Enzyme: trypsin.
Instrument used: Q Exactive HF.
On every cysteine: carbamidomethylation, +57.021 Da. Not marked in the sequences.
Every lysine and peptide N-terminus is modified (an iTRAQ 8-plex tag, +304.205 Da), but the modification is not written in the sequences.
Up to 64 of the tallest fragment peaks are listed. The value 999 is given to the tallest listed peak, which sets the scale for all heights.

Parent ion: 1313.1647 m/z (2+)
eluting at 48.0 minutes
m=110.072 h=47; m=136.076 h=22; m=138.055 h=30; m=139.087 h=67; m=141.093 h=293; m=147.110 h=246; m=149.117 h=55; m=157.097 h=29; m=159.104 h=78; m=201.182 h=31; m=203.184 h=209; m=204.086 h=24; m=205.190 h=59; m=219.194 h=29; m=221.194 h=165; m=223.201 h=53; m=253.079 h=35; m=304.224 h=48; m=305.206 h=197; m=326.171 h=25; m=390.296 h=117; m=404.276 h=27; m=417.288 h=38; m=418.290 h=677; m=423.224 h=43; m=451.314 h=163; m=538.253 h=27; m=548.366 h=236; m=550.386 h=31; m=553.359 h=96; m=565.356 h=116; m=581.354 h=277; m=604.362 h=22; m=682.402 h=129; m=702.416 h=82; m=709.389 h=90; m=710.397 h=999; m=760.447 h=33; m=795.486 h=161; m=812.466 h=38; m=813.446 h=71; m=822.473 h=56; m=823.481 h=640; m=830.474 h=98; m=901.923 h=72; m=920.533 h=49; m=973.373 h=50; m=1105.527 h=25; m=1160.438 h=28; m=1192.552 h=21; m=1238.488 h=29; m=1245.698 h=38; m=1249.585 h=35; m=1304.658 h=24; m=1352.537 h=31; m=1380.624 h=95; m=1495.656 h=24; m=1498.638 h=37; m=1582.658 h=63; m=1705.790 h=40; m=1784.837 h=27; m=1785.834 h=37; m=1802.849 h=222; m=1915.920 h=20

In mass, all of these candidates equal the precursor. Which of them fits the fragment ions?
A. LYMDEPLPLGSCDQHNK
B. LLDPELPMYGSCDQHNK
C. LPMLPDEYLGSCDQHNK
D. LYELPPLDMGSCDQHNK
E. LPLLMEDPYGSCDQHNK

Option D: LYELPPLDMGSCDQHNK. Matched b and y fragment ions: 9 for A, 8 for B, 8 for C, 19 for D and 8 for E.

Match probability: 0.99
Explained peaks: 110.072 is imm H; 136.076 is imm Y; 326.171 is internal-PLD; 390.296 is a(1); 418.290 is b(1); 423.224 is internal-PPLD; 451.314 is y(1); 553.359 is a(2); 565.356 is y(2); 581.354 is b(2); 682.402 is a(3); 702.416 is y(3); 710.397 is b(3); 795.486 is a(4); 812.466 is y(4)-H2O; 813.446 is y(4)-NH3; 823.481 is b(4); 830.474 is y(4); 901.923 is y(13) 2+; 920.533 is b(5); 1105.527 is y(6); 1192.552 is y(7); 1245.698 is b(8); 1249.585 is y(8); 1304.658 is parent-NH3 2+; 1380.624 is y(9); 1495.656 is y(10); 1705.790 is y(12); 1784.837 is y(13)-H2O; 1785.834 is y(13)-NH3; 1802.849 is y(13); 1915.920 is y(14)